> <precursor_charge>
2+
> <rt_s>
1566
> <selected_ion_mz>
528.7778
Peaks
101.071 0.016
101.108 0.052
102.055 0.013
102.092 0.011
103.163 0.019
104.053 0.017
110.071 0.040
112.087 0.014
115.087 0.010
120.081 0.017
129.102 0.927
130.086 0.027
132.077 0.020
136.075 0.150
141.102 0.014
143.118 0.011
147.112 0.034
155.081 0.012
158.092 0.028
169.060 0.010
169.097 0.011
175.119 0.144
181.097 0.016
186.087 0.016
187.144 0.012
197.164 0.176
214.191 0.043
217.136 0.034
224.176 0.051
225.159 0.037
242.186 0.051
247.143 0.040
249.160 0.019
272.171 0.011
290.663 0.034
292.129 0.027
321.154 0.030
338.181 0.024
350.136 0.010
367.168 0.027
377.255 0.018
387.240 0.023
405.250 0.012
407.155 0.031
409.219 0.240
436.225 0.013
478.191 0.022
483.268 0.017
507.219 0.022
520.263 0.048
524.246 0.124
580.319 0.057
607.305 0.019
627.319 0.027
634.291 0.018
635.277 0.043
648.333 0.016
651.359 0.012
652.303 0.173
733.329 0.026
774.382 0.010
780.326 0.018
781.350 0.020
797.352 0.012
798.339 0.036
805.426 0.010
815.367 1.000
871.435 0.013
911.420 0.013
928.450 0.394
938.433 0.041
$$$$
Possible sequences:
  KIYQDAYR (0.99)
PTMs: none
Explained intensity: 61%
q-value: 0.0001
Taxon: Homo sapiens
Measured neutral mass: 1055.541 Da
Order taken from the database: none
Fragment matches: 101.071 -> imm. Q | 101.108 -> a1 | 112.087 -> imm. R-NH3 | 136.075 -> imm. Y | 158.092 -> y1-NH3 | 175.119 -> y1 | 214.191 -> a2 | 224.176 -> b2-H2O | 225.159 -> b2-NH3 | 242.186 -> b2 | 292.129 -> int(YQ) | 321.154 -> y2-NH3 | 338.181 -> y2 | 350.136 -> int(DAY) | 377.255 -> a3 | 387.240 -> b3-H2O | 405.250 -> b3 | 407.155 -> int(YQD) | 409.219 -> y3 | 478.191 -> int(YQDA) | 507.219 -> y4-NH3 | 520.263 -> prec-NH3²⁺ | 524.246 -> y4 | 634.291 -> y5-H2O | 635.277 -> y5-NH3 | 648.333 -> b5 | 652.303 -> y5 | 797.352 -> y6-H2O | 798.339 -> y6-NH3 | 815.367 -> y6 | 911.420 -> y7-NH3 | 928.450 -> y7

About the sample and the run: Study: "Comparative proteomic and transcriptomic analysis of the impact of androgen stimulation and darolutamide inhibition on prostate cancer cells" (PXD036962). Sampled organism(s): Homo sapiens. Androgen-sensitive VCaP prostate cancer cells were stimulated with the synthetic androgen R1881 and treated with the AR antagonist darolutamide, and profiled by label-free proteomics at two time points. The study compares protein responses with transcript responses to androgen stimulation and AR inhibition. Protein cleavage by trypsin. Fragmentation was carried out by HCD, with Q Exactive Plus as the instrument.